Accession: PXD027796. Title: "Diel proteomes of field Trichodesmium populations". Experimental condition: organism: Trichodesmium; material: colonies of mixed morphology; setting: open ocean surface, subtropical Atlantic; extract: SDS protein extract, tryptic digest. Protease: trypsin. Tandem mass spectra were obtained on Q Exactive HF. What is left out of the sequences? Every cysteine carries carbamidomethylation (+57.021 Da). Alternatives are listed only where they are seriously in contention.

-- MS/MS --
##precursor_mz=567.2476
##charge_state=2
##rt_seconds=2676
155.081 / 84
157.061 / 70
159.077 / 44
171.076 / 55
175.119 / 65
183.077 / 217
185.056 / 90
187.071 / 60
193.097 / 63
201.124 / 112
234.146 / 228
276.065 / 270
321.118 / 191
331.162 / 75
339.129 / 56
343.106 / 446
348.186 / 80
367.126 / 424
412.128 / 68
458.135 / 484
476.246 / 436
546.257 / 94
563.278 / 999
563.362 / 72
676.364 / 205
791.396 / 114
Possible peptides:
1. [Gln->pyro-Glu]-QACDISGANSK (high, 99%)
PTMs: cyclisation to pyroglutamate on the N-terminus
Error: -1.1 ppm
Share of listed intensity explained: 75%
Cleavages seen: 7 of 10
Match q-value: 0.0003
Precursor neutral mass: 1132.481 Da
Residues whose order the peaks leave open: Q1-A2, G7-A8, S10-K11
Peaks accounted for:
mz,ion
155.081,a2
183.077,b2
201.124,IS internal
234.146,y2
276.065,CD internal
331.162,y3-NH3
343.106,b3
348.186,y3
458.135,b4
476.246,y5
546.257,y6-NH3
563.278,y6
676.364,y7
791.396,y8